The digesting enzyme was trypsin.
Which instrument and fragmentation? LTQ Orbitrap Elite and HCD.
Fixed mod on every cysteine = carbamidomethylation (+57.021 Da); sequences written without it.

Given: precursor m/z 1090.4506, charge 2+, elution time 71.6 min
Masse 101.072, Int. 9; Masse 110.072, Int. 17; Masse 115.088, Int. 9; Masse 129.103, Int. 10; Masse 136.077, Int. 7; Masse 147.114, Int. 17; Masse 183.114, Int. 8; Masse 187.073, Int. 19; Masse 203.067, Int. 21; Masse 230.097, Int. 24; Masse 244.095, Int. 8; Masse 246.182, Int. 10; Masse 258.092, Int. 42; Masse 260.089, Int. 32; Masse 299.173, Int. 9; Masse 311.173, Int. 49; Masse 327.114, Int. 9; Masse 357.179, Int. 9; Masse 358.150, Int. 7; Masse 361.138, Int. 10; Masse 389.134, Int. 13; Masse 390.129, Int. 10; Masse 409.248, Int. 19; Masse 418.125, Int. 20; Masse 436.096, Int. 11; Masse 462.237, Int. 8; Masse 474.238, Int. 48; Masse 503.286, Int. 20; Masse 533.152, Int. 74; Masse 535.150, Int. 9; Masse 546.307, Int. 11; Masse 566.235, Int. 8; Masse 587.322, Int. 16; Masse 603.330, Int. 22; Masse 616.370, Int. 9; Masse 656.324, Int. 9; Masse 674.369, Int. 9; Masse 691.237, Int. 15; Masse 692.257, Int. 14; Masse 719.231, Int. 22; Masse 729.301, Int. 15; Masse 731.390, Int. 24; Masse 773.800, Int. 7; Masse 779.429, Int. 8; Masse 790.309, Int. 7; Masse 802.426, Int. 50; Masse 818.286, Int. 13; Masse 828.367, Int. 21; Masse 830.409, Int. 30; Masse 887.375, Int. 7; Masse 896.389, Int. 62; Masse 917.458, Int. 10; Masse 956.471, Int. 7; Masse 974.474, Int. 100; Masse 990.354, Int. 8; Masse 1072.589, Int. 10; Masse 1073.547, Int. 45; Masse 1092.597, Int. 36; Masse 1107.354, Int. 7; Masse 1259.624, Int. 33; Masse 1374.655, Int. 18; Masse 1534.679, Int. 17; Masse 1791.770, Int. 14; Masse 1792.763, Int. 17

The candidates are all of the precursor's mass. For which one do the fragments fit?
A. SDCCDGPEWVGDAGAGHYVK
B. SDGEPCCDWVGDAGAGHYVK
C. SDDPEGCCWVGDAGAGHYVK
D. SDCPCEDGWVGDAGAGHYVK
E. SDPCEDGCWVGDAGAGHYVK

SDGEPCCDWVGDAGAGHYVK, listed as B.

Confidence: very high, 99%
Fragment assignments: y(1) = 147.11, y(2) = 246.18, y(3) = 409.25, y(4) = 546.31, y(5) = 603.33, y(6) = 674.37, y(7) = 731.39, y(8) = 802.43, y(9) = 917.46, y(10) = 974.47, y(11) = 1073.55, y(12) = 1259.62, y(13) = 1374.66, y(14) = 1534.68, y(16) = 1791.77, y(16)++ = 896.39, b(2) = 203.07, b(3) = 260.09, b(4) = 389.13, b(9) = 1107.35, y(1)-H2O = 129.10, y(10)-H2O = 956.47, y(16)-H2O++ = 887.38, a(4) = 361.14, GE internal = 187.07, PC-CO internal = 230.10, GDA internal = 244.10, PC internal = 258.09, GHY internal = 358.15, PCC internal = 418.13, CCD internal = 436.10, PCCD internal = 533.15, PCCDW internal = 719.23, H immonium = 110.07, Y immonium = 136.08, y(16) iso1 = 1792.76